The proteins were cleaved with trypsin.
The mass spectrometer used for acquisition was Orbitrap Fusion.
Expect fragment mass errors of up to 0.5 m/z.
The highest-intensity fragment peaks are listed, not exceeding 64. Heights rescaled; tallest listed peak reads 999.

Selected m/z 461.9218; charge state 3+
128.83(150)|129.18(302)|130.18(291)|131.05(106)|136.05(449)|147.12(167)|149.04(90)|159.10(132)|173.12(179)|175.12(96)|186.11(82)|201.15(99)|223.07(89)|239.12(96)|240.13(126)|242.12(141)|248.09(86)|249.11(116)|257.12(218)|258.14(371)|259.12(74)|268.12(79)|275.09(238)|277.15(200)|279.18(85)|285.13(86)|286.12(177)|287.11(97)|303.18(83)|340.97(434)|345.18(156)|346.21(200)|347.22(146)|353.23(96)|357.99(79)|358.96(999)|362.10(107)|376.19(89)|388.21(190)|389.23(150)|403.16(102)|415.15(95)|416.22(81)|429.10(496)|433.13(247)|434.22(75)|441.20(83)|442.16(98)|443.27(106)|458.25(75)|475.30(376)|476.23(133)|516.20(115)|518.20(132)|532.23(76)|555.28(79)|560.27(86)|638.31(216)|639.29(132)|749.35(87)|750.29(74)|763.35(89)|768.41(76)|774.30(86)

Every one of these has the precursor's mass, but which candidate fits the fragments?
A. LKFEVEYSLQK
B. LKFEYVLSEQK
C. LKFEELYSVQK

LKFEVEYSLQK, option A.

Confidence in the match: 99%
Fragment assignments: [(147.12, "y(1)"), (275.09, "y(2)"), (388.21, "y(3)"), (475.30, "y(4)"), (638.31, "y(5)"), (242.12, "b(2)"), (518.20, "b(4)"), (555.28, "b(9) 2+"), (257.12, "y(2)-H2O"), (258.14, "y(2)-NH3"), (458.25, "y(4)-NH3"), (136.05, "imm(Y)"), (476.23, "y(4) isotope")]